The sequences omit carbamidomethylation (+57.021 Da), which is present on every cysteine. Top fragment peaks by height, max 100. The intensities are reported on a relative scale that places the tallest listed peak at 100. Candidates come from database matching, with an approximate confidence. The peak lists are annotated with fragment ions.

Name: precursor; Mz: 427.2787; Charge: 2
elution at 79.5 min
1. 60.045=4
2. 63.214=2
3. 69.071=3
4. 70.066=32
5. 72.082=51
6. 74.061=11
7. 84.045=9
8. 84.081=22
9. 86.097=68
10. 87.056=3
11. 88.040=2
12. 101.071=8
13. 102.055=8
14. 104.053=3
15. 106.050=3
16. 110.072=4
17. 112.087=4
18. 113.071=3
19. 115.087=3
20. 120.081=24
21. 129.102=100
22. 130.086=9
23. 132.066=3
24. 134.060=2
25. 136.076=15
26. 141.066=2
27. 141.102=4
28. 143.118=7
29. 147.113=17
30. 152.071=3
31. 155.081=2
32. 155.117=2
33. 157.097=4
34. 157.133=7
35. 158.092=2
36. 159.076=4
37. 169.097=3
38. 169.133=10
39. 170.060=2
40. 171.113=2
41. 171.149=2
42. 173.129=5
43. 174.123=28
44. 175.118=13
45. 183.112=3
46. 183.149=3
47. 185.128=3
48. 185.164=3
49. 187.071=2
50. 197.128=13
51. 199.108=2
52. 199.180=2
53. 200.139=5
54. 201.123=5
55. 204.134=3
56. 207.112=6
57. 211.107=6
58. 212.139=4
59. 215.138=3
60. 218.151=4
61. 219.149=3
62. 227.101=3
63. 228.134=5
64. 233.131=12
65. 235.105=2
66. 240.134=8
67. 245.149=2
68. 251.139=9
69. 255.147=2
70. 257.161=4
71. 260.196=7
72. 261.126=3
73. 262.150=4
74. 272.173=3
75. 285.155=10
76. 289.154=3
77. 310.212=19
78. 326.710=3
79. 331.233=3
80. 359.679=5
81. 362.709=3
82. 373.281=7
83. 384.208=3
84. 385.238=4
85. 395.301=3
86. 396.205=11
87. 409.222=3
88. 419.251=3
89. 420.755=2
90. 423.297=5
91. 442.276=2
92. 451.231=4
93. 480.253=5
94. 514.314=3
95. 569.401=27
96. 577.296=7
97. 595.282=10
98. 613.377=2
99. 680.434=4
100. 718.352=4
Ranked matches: unknown
Observed mass: 852.543 Da

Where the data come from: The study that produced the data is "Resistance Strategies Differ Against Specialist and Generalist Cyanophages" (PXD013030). Experimental condition: organism: Synechococcus; treatment: cyanophage infection. Protein digestion was performed with trypsin. MS/MS on Q Exactive, fragmentation by HCD.